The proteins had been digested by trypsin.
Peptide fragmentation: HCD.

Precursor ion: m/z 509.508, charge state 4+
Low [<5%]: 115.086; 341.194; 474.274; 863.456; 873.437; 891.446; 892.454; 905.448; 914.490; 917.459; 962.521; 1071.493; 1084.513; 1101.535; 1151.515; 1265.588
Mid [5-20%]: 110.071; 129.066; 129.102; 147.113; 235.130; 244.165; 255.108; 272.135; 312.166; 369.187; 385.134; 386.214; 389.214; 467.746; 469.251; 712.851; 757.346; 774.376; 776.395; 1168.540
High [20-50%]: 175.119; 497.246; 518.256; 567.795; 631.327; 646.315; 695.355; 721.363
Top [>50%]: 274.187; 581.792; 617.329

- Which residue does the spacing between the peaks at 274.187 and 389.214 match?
  The distance between the peaks is 115.027, which fits the residue mass of aspartate (D), 115.027.

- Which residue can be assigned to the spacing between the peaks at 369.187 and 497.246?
  Subtraction gives 128.059, which matches the residue mass of glutamine (Q) (128.059).

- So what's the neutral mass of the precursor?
  Take the m/z, subtract 1.00728, multiply what remains by 4, and you get 2034.003 Da.

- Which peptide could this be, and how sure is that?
  DRPQPPSRPMVQQEDVR, very high

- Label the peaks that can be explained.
  175.119 -> y1, 255.108 -> b2-NH3, 272.135 -> b2, 274.187 -> y2, 312.166 -> b8+++, 341.194 -> a3, 369.187 -> b3, 389.214 -> y3, 467.746 -> b8++, 469.251 -> a4, 497.246 -> b4, 518.256 -> y4, 581.792 -> b10++, 631.327 -> b11++, 646.315 -> y5, 695.355 -> b12++, 712.851 -> y12-NH3++, 721.363 -> y12++, 757.346 -> y6-NH3, 774.376 -> y6, 873.437 -> y7, 917.459 -> b8-NH3, 1084.513 -> y9-NH3, 1101.535 -> y9

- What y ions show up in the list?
  y1, y2, y3, y4, y5, y6, y7, y9 and y12.

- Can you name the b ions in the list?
  b2, b3, b4, b8, b10, b11 and b12.

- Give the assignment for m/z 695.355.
  The peak at m/z 695.355 comes from b12++, that is, the first 12 residues (DRPQPPSRPMVQ), charge 2+.